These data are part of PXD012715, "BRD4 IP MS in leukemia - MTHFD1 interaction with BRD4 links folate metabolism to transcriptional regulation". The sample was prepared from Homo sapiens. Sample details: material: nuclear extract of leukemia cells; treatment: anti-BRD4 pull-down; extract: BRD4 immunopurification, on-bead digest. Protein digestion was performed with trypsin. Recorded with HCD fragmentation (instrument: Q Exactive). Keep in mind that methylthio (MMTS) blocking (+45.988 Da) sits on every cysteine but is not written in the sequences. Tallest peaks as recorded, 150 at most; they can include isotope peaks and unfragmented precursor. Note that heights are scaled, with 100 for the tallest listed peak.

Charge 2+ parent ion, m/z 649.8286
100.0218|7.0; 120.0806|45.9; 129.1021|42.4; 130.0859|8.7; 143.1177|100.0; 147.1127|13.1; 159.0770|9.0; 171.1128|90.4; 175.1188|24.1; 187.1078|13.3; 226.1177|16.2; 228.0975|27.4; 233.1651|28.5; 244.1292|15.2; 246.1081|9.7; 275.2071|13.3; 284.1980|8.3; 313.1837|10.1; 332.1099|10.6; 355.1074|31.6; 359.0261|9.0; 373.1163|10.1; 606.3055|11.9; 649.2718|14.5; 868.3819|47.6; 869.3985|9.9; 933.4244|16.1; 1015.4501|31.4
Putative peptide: AVLFCLSEDKK
Assignment confidence: confident, 99%
Modified residues: only the fixed ones
Calculated mass: 1297.6410 Da
Matched intensity: 65%
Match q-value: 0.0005
Protein: Cofilin-1 (CFL1, P23528)
Taxon: Homo sapiens
Assignments: 120.08 -> imm(F), 129.10 -> y1-H2O+, 130.09 -> y1-NH3+, 143.12 -> a2+, 147.11 -> y1+, 171.11 -> b2+, 244.13 -> int. DK, 275.21 -> y2+, 284.20 -> b3+, 332.11 -> int. SED, 606.31 -> y5+, 868.38 -> y7+, 1015.45 -> y8+